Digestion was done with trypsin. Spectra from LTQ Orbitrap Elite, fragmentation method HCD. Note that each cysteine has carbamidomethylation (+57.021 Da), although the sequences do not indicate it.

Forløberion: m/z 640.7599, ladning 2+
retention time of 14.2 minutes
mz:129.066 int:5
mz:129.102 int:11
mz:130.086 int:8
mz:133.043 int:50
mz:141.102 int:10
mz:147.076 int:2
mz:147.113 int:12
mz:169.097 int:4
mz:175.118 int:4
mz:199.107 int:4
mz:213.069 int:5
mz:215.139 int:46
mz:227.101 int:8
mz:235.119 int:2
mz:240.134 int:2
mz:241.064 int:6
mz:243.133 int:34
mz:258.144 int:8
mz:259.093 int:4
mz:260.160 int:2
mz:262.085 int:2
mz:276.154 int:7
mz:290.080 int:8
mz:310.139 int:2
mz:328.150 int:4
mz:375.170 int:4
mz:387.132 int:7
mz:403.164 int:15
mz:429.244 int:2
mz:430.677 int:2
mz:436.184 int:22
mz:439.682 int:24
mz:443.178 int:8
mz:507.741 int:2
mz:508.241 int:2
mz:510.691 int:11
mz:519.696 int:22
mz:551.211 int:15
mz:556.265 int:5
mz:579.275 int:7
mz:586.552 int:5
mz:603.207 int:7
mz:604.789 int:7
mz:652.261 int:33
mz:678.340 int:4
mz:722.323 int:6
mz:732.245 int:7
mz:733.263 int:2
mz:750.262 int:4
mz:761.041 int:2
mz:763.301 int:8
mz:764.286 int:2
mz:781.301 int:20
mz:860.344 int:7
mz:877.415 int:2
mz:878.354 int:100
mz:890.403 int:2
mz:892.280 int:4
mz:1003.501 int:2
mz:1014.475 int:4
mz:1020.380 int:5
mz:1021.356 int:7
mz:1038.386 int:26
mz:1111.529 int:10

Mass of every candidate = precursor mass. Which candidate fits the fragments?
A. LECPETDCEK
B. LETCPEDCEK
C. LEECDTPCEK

LECPETDCEK, labeled A. b and y ions that find a matching peak: 12 for A, 7 for B and 6 for C.

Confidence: 99%
Marked peaks:
129.10  y1-H2O+
130.09  y1-NH3+
133.04  imm. C(cam)
147.11  y1+
199.11  PE-CO internal
215.14  a2+
227.10  PE internal
243.13  b2+
258.14  y2-H2O+
262.09  EC-CO internal
276.15  y2+
290.08  EC internal
310.14  PET-H2O internal
328.15  PET internal
375.17  a3+
387.13  ECP internal
403.16  b3+
430.68  y7-H2O++
436.18  y3+
439.68  y7++
443.18  PETD internal
510.69  y8-H2O++
519.70  y8++
551.21  y4+
603.21  PETDC internal
652.26  y5+
732.25  PETDCE internal
781.30  y6+
860.34  y7-H2O+
878.35  y7+
1020.38  y8-H2O+
1021.36  y8-NH3+
1038.39  y8+